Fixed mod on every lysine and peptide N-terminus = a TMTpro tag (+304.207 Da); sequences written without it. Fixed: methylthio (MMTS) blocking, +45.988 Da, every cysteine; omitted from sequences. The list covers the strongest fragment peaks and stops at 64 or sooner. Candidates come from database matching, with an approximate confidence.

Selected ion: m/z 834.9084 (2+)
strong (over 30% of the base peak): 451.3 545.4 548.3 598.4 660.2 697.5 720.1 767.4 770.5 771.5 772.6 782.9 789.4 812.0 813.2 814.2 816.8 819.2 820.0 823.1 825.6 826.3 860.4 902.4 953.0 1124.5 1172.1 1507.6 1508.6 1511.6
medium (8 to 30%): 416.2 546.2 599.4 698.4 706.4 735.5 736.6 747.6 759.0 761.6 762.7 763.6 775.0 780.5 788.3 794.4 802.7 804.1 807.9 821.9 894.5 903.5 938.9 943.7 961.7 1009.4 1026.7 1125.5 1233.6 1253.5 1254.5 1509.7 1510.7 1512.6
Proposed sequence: MSEDLEDELGAR - 99%
Theoretical neutral mass: 1667.7997 Da | Error: +1.5 ppm | Matched intensity: 28% | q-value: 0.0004 | Protein match: Coiled-coil domain-containing protein 102A (CCDC102A, Q96A19) | Protein positions: 322-333 | Organism: Homo sapiens | Residues the ladder does not order: S2-D4, L9-R12
Fragment annotation:
416.2 y4
545.4 y5 +E
660.2 y6 +D
789.4 y7 +E
902.4 y8 +L
1233.6 y11 +SED
767.4 b4
1009.4 b6 +LE
1124.5 b7 +D
1253.5 b8 +E
825.6 precursor-H2O²⁺
546.2 y5 isotope
903.5 y8 isotope
1125.5 b7 isotope
1254.5 b8 isotope

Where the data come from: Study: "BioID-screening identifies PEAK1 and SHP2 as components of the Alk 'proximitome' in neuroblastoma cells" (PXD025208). Sample: Homo sapiens. Experimental condition: strain: neuroblastoma cell line expressing inducible ALK-BirA*; material: cells; extract: streptavidin pull-down of biotinylated proteins. Digestion enzyme: trypsin. Which instrument and fragmentation? Orbitrap Fusion Lumos and CID. Expect fragment mass errors of up to 0.5 m/z.